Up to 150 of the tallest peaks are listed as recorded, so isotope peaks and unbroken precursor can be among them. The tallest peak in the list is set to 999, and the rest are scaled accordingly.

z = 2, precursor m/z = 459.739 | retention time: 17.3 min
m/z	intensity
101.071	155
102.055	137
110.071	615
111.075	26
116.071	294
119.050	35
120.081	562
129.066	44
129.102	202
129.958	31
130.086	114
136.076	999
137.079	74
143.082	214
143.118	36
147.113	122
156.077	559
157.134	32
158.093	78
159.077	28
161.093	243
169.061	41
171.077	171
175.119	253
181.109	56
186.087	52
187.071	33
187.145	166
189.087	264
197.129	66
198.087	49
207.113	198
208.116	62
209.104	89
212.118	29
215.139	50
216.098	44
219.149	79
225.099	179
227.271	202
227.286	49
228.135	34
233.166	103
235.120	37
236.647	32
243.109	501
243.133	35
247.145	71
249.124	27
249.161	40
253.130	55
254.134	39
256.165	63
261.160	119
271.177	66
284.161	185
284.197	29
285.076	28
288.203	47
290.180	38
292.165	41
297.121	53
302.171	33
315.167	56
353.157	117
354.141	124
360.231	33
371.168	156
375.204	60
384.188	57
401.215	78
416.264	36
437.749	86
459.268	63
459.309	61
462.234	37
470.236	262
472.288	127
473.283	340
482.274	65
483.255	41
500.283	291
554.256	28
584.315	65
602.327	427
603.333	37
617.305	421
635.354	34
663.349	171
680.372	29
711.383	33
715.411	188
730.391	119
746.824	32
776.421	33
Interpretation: STIFVQSH (near certain)
Elemental formula: C41H63N11O13 | Calculated monoisotopic mass: 917.4607 Da | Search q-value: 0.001 | Observed mass: 917.463 Da | Peptide ends: one end was not made by the enzyme
Ions assigned: y1 at 156.077, y2 at 243.109, y3 at 371.168, y4 at 470.236, y5 at 617.305, y6 at 730.391, b2 at 189.087, b3 at 302.171, y2-18 at 225.099, y3-18 at 353.157, y3-17 at 354.141, b2-18 at 171.077, b3-18 at 284.161, a2 at 161.093, VQS internal at 315.167, IFV internal at 360.231, FVQ internal at 375.204, FVQS internal at 462.234, immonium Q at 101.071, immonium H at 110.071, immonium F at 120.081, immonium H iso1 at 111.075

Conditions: The peptides come from proteins digested with trypsin. Fragmentation mode: HCD.